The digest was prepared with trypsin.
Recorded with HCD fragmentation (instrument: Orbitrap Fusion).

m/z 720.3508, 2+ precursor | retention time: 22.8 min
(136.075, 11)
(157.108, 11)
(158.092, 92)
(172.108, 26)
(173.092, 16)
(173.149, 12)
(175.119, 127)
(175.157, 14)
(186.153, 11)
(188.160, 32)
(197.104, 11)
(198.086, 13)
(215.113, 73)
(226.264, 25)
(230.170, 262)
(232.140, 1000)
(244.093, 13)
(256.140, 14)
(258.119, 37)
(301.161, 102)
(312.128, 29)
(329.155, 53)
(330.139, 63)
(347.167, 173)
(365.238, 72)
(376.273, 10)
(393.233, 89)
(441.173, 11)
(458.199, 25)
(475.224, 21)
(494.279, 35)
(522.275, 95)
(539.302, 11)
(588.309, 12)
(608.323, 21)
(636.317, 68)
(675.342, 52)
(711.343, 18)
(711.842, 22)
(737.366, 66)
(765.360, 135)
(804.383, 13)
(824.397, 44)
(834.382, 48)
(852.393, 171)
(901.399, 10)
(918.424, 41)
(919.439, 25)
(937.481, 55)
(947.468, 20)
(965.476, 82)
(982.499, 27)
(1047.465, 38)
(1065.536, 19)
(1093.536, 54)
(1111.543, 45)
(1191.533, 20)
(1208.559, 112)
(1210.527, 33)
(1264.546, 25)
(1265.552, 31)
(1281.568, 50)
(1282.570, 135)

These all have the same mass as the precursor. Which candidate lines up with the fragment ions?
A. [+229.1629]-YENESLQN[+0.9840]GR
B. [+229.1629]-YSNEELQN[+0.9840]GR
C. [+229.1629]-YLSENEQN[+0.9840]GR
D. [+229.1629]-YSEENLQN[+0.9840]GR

Option A.

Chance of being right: 99%
Peak assignments: y2 at 232.14, intact tag at 230.17, y3 at 347.17, b5 at 852.39, b4 at 765.36, y1 at 175.12, b8 at 1208.56, b2 at 522.28, y1-NH3 at 158.09, b1 at 393.23, b6 at 965.48, y2-NH3 at 215.11, a1 at 365.24, b3 at 636.32, a4 at 737.37, y3-NH3 at 330.14, a6 at 937.48, b7 at 1093.54, y3-H2O at 329.16, y6 at 675.34, b5-H2O at 834.38, a5 at 824.40, y8 at 918.42, y9 at 1047.47, a2 at 494.28, y4-NH3 at 458.20, p-NH3++ at 711.84, y4 at 475.22, a3 at 608.32, b8-NH3 at 1191.53, b6-H2O at 947.47, a7 at 1065.54, p-H2O++ at 711.34, y7 at 804.38, internal EN at 244.09, y5 at 588.31, y1-H2O at 157.11, immonium Y at 136.08, y8-NH3 at 901.40